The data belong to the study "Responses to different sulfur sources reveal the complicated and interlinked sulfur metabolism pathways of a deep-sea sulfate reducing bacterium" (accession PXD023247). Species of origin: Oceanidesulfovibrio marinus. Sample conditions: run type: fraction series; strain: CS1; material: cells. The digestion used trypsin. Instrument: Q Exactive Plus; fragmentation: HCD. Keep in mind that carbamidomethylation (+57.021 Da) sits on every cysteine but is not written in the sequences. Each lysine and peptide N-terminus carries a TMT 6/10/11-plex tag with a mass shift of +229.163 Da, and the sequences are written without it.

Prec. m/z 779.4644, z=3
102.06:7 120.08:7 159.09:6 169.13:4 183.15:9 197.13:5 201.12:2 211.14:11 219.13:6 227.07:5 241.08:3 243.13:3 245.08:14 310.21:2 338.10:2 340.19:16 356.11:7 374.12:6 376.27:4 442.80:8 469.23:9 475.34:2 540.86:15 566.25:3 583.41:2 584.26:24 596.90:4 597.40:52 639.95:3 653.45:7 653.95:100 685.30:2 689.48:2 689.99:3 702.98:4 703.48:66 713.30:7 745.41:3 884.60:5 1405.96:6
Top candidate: KSPIPVLLVPLEEDELS 0.90
Modifications: only the fixed ones | Precursor mass error: +2.5 ppm | Matched intensity: 87% | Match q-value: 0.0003 | Protein match: Universal stress protein (DQK91_10400, A0A6P1ZH92) | Protein positions: 154-170 | Protein's organism: Oceanidesulfovibrio marinus | Precursor neutral mass: 2335.371 Da | Residues the ladder does not order: K1-I4, P5-V6, P10-E15, L16-S17
Fragment ions: y2+ at 219.13, b4+ at 884.60, b4++ at 442.80, b6++ at 540.86, b7++ at 597.40, b8++ at 653.95, b9+ at 1405.96, b9++ at 703.48, y2-H2O+ at 201.12, PV-CO internal at 169.13, PI-CO internal at 183.15, PV internal at 197.13, PI internal at 211.14, ED-H2O internal at 227.07, LE internal at 243.13, ED internal at 245.08, IPV internal at 310.21, PLE internal at 340.19, EED-H2O internal at 356.11, EED internal at 374.12, PLEE internal at 469.23, PLEED internal at 584.26, PLEEDE internal at 713.30, Imm-E at 102.06